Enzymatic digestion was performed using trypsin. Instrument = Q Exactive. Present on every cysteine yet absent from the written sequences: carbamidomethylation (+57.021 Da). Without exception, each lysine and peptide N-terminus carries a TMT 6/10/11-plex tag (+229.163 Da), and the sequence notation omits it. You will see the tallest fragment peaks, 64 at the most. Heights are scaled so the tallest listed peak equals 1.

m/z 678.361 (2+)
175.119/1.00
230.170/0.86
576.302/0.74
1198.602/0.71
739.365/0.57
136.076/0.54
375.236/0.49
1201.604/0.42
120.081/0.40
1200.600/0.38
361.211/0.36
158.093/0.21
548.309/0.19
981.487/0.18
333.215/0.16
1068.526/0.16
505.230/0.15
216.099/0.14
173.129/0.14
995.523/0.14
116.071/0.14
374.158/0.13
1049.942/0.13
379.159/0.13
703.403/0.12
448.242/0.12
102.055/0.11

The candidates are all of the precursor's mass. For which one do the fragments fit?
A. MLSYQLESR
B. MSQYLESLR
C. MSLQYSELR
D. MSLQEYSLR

Candidate B. b and y ions matched to peaks: 3 for A, 9 for B, 5 for C and 7 for D.

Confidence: 0.99
Labelled peaks:
| m/z | ion |
|---|---|
| 175.119 | y1 |
| 230.170 | cleaved tag |
| 576.302 | b3 |
| 739.365 | b4 |
| 136.076 | immonium Y |
| 375.236 | y3 |
| 361.211 | b1 |
| 158.093 | y1-NH3 |
| 548.309 | a3 |
| 981.487 | b6 |
| 333.215 | a1 |
| 1068.526 | b7 |
| 216.099 | int SQ |
| 995.523 | y8 |
| 379.159 | int SQY |
| 448.242 | b2 |
| 102.055 | immonium E |